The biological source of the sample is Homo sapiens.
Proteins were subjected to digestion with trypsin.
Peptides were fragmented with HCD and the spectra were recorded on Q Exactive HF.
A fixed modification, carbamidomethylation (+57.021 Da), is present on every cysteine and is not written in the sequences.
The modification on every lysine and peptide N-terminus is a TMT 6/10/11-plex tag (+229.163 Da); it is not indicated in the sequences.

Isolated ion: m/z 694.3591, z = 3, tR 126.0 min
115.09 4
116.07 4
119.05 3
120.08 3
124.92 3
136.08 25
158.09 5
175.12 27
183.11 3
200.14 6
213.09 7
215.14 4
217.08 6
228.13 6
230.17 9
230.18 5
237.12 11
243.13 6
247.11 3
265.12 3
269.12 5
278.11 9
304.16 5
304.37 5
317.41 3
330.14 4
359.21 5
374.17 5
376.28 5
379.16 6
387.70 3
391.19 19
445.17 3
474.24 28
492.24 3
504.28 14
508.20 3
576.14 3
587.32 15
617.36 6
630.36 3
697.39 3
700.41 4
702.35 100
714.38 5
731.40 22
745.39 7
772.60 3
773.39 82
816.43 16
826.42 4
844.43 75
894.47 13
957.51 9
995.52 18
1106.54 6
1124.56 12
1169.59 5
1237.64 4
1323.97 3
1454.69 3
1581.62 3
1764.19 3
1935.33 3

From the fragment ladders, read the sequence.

Precursor at m/z 694.3591 and 3+, hence neutral mass 2080.055 Da.

y ladder (C-terminus first), start = water + proton (19.018):
y1 175.12: +156.10 = R
y2 304.16: +129.04 = E
y3 391.19: +87.03 = S
y4 504.28: +113.09 = L/I
y5 617.36: +113.08 = L/I
y6 731.40: +114.04 = N
y7 894.47: +163.07 = Y
y8 995.52: +101.05 = T
y9 1124.56: +129.04 = E
y10 1237.64: +113.08 = L/I
The last y ion falls 843.42 short of MH+, which corresponds to an unread stretch

b series (read from the N-terminus; start 1.007, a proton):
b1 359.21: +358.20 = E with the terminal +229.16
b2 474.24: +115.03 = D
b3 587.32: +113.08 = L/I
b4 702.35: +115.03 = D
b5 773.39: +71.04 = A
b6 844.43: +71.04 = A
b7 957.51: +113.08 = L/I

The assignment is EDIDAAIETYNLLSER, and calculation gives its mass as 2080.053 Da. The masses do not tell L from I, so that choice is not read from the ladders.

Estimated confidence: confident
Interpreted peaks: 136.08 -> imm. Y | 158.09 -> y1-NH3 | 175.12 -> y1 | 200.14 -> internal NL-CO | 215.14 -> internal IE-CO | 217.08 -> internal SE | 228.13 -> internal NL | 230.17 -> cleaved tag | 237.12 -> internal TY-CO | 243.13 -> internal IE | 247.11 -> internal TY-H2O | 265.12 -> internal TY | 278.11 -> internal YN | 304.16 -> y2 | 359.21 -> b1 | 374.17 -> y3-NH3 | 379.16 -> internal TYN | 391.19 -> y3 | 474.24 -> b2 | 492.24 -> internal TYNL | 504.28 -> y4 | 508.20 -> internal ETYN | 587.32 -> b3 | 617.36 -> y5 | 702.35 -> b4 | 714.38 -> y6-NH3 | 731.40 -> y6 | 745.39 -> a5 | 773.39 -> b5 | 816.43 -> a6 | 826.42 -> b6-H2O | 844.43 -> b6 | 894.47 -> y7 | 957.51 -> b7 | 995.52 -> y8 | 1106.54 -> y9-H2O | 1124.56 -> y9 | 1169.59 -> b9-H2O | 1237.64 -> y10